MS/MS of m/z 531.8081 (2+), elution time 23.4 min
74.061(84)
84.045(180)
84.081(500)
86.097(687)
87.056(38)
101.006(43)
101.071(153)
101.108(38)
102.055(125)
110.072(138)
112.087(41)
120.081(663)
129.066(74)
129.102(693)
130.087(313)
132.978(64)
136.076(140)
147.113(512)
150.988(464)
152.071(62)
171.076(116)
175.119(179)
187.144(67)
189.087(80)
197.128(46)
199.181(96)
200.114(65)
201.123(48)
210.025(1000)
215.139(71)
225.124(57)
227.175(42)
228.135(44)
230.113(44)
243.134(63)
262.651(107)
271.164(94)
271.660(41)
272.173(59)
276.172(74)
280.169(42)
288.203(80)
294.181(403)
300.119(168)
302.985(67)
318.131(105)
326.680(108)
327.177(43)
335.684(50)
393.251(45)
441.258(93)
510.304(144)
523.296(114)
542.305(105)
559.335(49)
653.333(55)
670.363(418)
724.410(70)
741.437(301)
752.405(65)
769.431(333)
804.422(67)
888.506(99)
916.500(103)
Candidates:
1) [+43.0058]-RLQTQVFK [fair]
Measured neutral mass: 1061.602 Da
Peak identities: {"immonium T": 74.06, "immonium Q-NH3": 84.05, "immonium K-NH3": 84.08, "immonium L/I": 86.10, "immonium Q": 101.07, "immonium K": 101.11, "immonium R-NH3": 112.09, "immonium F": 120.08, "y1-H2O": 129.10, "y1-NH3": 130.09, "y1": 147.11, "b1": 200.11, "internal-QV": 228.14, "internal-QT": 230.11, "b4-H2O++": 262.65, "y2-H2O": 276.17, "y2": 294.18, "b5-H2O++": 326.68, "b5++": 335.68, "y3": 393.25, "b3": 441.26, "precursor-NH3++": 523.30, "b4": 542.31, "b5-NH3": 653.33, "b5": 670.36, "a6": 741.44, "b6-NH3": 752.41, "b6": 769.43, "a7": 888.51, "b7": 916.50}

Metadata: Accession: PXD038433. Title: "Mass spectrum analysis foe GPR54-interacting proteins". The specimen is from Mus musculus. Experimental condition: strain: RAW264.7; material: macrophage cell line whole-cell lysate; time: 20 minutes; extract: anti-Gpr54 immunoprecipitation, on-bead tryptic digest. Protease for the digest: trypsin. The peptide ions were fragmented by HCD; the mass spectrometer was Q Exactive.